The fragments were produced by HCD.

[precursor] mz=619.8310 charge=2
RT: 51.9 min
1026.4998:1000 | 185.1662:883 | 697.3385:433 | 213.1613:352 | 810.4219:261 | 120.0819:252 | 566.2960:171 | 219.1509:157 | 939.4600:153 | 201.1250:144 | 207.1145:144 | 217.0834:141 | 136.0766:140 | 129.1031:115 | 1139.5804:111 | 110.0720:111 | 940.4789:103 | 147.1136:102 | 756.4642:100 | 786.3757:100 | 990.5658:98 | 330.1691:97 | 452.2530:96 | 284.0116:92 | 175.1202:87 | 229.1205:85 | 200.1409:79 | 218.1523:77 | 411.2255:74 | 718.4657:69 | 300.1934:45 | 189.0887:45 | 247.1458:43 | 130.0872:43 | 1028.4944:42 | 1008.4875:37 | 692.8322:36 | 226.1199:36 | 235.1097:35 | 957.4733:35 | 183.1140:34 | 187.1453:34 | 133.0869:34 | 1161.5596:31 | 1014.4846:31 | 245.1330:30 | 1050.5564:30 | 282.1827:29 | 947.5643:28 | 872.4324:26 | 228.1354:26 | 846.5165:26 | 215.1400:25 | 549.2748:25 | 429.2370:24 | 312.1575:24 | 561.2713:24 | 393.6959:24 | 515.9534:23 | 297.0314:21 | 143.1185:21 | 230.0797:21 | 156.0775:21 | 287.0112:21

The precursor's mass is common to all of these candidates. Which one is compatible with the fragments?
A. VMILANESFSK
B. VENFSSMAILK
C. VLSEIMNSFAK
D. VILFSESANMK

Best fit: C

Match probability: 0.99
Assigned peaks:
147.1136,y1
218.1523,y2
452.2530,y4
566.2960,y5
697.3385,y6
810.4219,y7
939.4600,y8
1026.4998,y9
1139.5804,y10
213.1613,b2
300.1934,b3
429.2370,b4
129.1031,y1-H2O
130.0872,y1-NH3
200.1409,y2-H2O
201.1250,y2-NH3
549.2748,y5-NH3
1008.4875,y9-H2O
282.1827,b3-H2O
411.2255,b4-H2O
185.1662,a2
189.0887,int. SE-CO
207.1145,int. SF-CO
217.0834,int. SE
235.1097,int. SF
245.1330,int. IM
312.1575,int. LSE-H2O
330.1691,int. LSE
120.0819,F immonium